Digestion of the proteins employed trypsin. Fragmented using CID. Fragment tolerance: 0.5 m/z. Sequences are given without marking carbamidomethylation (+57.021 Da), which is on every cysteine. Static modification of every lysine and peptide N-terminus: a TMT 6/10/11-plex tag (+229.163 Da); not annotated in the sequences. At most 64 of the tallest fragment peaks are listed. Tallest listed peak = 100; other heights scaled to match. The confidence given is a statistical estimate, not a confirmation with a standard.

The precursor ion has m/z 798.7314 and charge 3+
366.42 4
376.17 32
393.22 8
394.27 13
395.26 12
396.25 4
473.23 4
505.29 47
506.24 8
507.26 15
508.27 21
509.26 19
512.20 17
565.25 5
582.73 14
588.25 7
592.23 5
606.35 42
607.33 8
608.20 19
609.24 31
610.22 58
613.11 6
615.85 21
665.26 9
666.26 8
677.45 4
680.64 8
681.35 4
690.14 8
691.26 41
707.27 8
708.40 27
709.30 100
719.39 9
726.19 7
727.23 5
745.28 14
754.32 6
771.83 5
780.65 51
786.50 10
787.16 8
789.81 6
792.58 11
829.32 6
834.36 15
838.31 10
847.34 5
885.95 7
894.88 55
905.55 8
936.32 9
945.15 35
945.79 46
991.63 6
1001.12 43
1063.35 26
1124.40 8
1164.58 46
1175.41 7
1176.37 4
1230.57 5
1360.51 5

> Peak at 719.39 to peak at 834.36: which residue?
Here the gap is 114.97, a match for aspartate (D) with its residue mass of 115.03.

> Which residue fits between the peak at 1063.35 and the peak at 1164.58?
The observed gap, 101.23, agrees with the residue mass of threonine (T), 101.05.

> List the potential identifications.
1. ETEEESETPVEADLTEK | 0.99

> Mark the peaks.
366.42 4 n/a
376.17 32 y1
393.22 8 n/a
394.27 13 n/a
395.26 12 n/a
396.25 4 n/a
473.23 4 n/a
505.29 47 y2
506.24 8 y2 isotope
507.26 15 n/a
508.27 21 n/a
509.26 19 n/a
512.20 17 n/a
565.25 5 n/a
582.73 14 b8²⁺
588.25 7 y3-H2O
592.23 5 n/a
606.35 42 y3
607.33 8 y3 isotope
608.20 19 n/a
609.24 31 n/a
610.22 58 n/a
613.11 6 n/a
615.85 21 y9²⁺
665.26 9 n/a
666.26 8 n/a
677.45 4 n/a
680.64 8 n/a
681.35 4 n/a
690.14 8 n/a
691.26 41 n/a
707.27 8 n/a
708.40 27 n/a
709.30 100 n/a
719.39 9 y4
726.19 7 n/a
727.23 5 n/a
745.28 14 b11²⁺
754.32 6 n/a
771.83 5 b12-H2O²⁺
780.65 51 b12²⁺
786.50 10 n/a
787.16 8 n/a
789.81 6 n/a
792.58 11 precursor-H2O³⁺
829.32 6 n/a
834.36 15 y5
838.31 10 b13²⁺
847.34 5 b5
885.95 7 b14-H2O²⁺
894.88 55 b14²⁺
905.55 8 y6
936.32 9 b15-H2O²⁺
945.15 35 n/a
945.79 46 b15²⁺
991.63 6 n/a
1001.12 43 b16-H2O²⁺
1063.35 26 b7
1124.40 8 n/a
1164.58 46 b8
1175.41 7 n/a
1176.37 4 n/a
1230.57 5 y9
1360.51 5 b10

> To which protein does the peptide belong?
Metastasis-associated protein MTA3 (Mta3, Q924K8), residues 65 to 81.